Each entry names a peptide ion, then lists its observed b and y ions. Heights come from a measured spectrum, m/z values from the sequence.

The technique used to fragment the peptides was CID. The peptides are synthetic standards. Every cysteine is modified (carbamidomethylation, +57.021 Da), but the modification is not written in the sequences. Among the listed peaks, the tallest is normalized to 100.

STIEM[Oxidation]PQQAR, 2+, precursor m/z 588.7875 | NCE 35
175.12 3 y1
189.09 1 b2
246.16 7 y2
300.17 4 y5++
302.17 2 b3
373.68 3 y6++
374.21 10 y3
431.21 12 b4
438.21 10 y7++
494.75 49 y8++
502.27 3 y4
545.27 3 y9++
578.25 21 b5
599.33 100 y5
675.30 1 b6
746.36 40 y6
803.36 3 b7
875.40 30 y7
931.42 4 b8
988.49 5 y8
1002.46 4 b9
1089.54 1 y9

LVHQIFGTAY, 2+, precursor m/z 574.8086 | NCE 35
182.08 30 y1
213.16 1 b2
253.12 39 y2
296.18 1 b5++
350.22 7 b3
354.17 5 y3
369.72 1 b6++
398.23 1 b7++
411.19 23 y4
448.75 12 b8++
478.28 10 b4
484.27 100 b9++
558.26 43 y5
591.36 52 b5
671.34 3 y6
738.43 53 b6
795.45 13 b7
799.40 5 y7
896.50 61 b8
936.46 3 y8
967.54 67 b9
1035.53 1 y9

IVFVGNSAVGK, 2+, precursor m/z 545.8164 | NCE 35
204.13 6 y2
213.16 25 b2
288.16 1 y6++
303.20 3 y3
360.23 18 b3
366.21 1 y8++
374.24 2 y4
439.74 42 y9++
459.30 18 b4
461.27 2 y5
489.27 2 y10++
516.32 3 b5
575.31 6 y6
630.36 1 b6
632.34 57 y7
717.39 1 b7
731.40 25 y8
788.43 2 b8
878.47 100 y9
887.50 10 b9
944.52 1 b10
977.54 2 y10

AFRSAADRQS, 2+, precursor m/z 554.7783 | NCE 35
234.11 3 y2
267.15 1 b5++
324.16 1 y6++
360.18 1 b7++
375.21 4 b3
390.21 55 y3
438.23 52 b8++
462.25 5 b4
502.26 100 b9++
505.24 6 y4
519.26 5 y9++
533.28 14 b5
576.27 7 y5
604.32 15 b6
647.31 9 y6
719.35 77 b7
734.34 7 y7
875.45 8 b8

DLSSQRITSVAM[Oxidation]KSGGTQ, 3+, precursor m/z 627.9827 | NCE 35
229.12 8 b2
248.12 3 y2
289.15 1 y6++
305.15 2 y3
316.15 3 b3
344.17 4 b6++
362.17 4 y4
362.67 4 y7++
398.19 15 y8++
400.72 2 b7++
403.18 1 b4
447.72 7 y9++
449.20 11 y5
451.24 12 b8++
491.24 11 y10++
494.76 9 b9++
531.24 2 b5
541.76 10 y11++
544.29 29 b10++
577.29 16 y6
579.81 28 b11++
598.30 3 y12++
653.33 14 b12++
676.35 5 y13++
687.34 5 b6
717.37 19 b13++
724.33 45 y7
740.38 7 y14++
760.89 20 b14++
783.90 22 y15++
789.40 17 b15++
795.37 51 y8
800.43 11 b7
827.41 100 y16++
868.44 70 b17++
894.43 4 y9
901.47 11 b8
981.47 8 y10
988.51 8 b9
1082.51 3 y11
1087.57 19 b10
1158.61 3 b11
1195.60 1 y12
1305.65 3 b12

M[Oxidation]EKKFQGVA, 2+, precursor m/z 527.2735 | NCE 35
189.12 1 y2
246.14 2 y3
267.14 1 b4++
277.09 9 b2
325.19 1 y6++
340.68 2 b5++
374.20 4 y4
389.23 12 y7++
404.70 9 b6++
405.18 8 b3
433.22 13 b7++
482.75 100 b8++
521.27 4 y5
533.28 3 b4
649.37 17 y6
680.34 5 b5
777.46 18 y7
808.40 11 b6
865.42 4 b7
906.50 2 y8
964.49 1 b8